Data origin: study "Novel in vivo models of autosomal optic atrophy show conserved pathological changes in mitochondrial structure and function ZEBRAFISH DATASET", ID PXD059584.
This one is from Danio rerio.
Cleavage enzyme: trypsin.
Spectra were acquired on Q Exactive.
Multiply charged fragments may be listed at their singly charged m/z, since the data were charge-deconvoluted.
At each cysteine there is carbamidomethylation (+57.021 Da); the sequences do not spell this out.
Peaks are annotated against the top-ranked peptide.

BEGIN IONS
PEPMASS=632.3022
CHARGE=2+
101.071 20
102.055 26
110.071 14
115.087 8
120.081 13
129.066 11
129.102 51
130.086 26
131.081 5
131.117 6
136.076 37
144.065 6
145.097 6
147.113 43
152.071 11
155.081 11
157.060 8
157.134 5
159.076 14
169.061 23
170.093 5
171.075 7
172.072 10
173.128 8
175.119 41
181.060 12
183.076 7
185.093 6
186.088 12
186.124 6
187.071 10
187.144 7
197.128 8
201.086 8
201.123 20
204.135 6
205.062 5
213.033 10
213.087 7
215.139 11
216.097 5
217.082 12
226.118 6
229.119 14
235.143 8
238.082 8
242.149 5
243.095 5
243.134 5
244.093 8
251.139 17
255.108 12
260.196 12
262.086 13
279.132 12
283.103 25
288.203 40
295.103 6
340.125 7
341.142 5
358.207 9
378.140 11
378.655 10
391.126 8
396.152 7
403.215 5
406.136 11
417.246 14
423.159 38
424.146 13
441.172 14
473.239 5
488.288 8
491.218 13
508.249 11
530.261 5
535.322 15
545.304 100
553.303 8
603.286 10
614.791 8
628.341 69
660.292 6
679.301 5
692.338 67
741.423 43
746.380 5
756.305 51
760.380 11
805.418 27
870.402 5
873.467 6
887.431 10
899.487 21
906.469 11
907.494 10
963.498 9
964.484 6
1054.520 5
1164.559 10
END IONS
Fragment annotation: y1 (175.119); y2 (288.203); y3 (417.246); y4 (488.288); y5 (545.304); y6 (692.338); y7 (805.418); y7++ (403.215); y8 (906.469); y9 (963.498); b2 (187.071); y6-CH4SO (628.341); y7-CH4SO (741.423); y9-H2O++ (473.239); y10-H2O++ (530.261); b2-H2O (169.061); b3-H2O (283.103); b4-H2O (340.125); b5-H2O (441.172); a1 (102.055); a2 (159.076)
Suggested sequence: EGNGTIM(ox)GAELR
Reliability: 99%
Theoretical neutral mass: 1262.5925 Da
Explained intensity: 38%
Species: Danio rerio
Residues the ladder does not order: E1-G2